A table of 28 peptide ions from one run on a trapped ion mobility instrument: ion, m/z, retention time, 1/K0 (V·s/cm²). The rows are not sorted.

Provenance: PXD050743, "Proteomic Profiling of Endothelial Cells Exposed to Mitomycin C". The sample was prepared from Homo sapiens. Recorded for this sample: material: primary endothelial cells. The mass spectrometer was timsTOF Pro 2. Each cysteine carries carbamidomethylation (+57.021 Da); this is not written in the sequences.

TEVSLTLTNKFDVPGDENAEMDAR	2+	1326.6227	42.0	1.335
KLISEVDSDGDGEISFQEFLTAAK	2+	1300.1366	54.1	1.378
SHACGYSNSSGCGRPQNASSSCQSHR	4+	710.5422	5.8	0.964
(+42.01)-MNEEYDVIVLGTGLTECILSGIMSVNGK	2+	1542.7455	64.6	1.517
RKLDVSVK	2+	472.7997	8.0	0.854
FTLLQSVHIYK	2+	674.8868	41.7	1.064
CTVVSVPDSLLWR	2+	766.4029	52.0	1.041
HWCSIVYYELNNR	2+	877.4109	37.2	1.096
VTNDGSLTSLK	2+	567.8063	15.9	0.918
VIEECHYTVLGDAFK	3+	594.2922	34.3	0.876
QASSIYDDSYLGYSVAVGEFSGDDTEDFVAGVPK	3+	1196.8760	58.3	1.227
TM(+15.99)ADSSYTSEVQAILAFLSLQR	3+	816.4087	63.8	1.039
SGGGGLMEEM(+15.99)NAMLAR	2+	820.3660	29.2	1.059
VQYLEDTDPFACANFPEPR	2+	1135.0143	49.9	1.247
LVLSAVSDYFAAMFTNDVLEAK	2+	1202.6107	64.1	1.315
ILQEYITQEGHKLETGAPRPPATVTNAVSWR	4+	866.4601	42.5	0.994
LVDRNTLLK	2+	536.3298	16.0	0.892
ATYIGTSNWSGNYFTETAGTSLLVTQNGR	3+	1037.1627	54.2	1.241
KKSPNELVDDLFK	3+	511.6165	34.5	0.769
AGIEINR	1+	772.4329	12.6	1.097
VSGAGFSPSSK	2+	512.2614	10.5	0.823
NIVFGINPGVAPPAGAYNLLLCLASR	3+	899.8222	63.2	1.029
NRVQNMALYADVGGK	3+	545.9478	22.8	0.827
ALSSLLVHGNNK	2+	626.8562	21.2	0.986
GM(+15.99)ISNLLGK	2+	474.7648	23.9	0.807
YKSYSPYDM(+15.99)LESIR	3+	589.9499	29.7	0.837
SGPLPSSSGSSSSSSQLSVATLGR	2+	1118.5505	32.6	1.235
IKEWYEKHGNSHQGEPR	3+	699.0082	7.3	0.946